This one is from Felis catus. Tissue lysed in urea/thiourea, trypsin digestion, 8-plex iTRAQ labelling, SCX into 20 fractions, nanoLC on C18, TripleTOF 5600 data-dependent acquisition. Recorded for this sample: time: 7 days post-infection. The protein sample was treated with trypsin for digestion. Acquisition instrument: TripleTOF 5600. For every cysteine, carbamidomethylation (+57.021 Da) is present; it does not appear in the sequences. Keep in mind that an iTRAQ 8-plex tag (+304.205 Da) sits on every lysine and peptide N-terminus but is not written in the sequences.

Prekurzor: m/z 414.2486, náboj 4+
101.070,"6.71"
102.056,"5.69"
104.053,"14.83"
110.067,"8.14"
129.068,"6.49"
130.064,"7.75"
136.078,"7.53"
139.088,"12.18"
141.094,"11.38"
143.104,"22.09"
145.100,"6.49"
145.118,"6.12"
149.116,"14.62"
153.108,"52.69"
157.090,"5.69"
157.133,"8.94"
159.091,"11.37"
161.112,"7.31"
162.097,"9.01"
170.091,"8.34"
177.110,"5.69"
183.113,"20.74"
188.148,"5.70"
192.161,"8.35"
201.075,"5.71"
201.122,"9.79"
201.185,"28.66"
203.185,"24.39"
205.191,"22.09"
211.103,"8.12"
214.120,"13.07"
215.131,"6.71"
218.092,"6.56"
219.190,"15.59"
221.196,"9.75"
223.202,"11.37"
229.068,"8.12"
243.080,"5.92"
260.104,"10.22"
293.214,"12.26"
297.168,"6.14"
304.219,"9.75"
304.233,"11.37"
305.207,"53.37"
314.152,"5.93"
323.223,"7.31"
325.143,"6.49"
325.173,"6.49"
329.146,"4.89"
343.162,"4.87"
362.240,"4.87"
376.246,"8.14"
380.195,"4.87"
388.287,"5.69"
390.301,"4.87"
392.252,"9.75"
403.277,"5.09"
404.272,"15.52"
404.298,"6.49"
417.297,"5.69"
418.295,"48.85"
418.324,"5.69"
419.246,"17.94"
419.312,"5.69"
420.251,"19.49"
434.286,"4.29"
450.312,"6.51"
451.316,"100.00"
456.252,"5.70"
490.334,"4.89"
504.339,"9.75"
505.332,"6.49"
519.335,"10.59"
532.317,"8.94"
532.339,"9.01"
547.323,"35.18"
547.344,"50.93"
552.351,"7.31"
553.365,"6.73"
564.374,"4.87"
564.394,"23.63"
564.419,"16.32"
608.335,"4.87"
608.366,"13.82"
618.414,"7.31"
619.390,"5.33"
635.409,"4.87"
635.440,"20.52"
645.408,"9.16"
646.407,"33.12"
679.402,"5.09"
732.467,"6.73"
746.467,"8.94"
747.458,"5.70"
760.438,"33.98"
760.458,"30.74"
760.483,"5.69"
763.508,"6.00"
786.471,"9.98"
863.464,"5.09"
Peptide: LEVNMQALK
Confidence in the match: 99%
Mods: only the fixed ones; Chemical formula: C59[13C]14H128N18[15N]2O20S; Precursor error: -5.5 ppm; Matched intensity: 30%; Cleavages seen: 8 of 8; Species: Felis catus; Precursor neutral mass: 1652.965 Da; Stretches of unproven order: none
Identified fragments: y1 451.32, b2 547.34, b1 418.30, b3 646.41, b4 760.46, y2 564.39, y3 635.44, M immonium 104.05, a2 519.34, y4-NH3 746.47, a3 618.41, Q immonium 101.07, y4 763.51, E immonium 102.06, internal EVN 343.16, a1 390.30, y1-NH3 434.29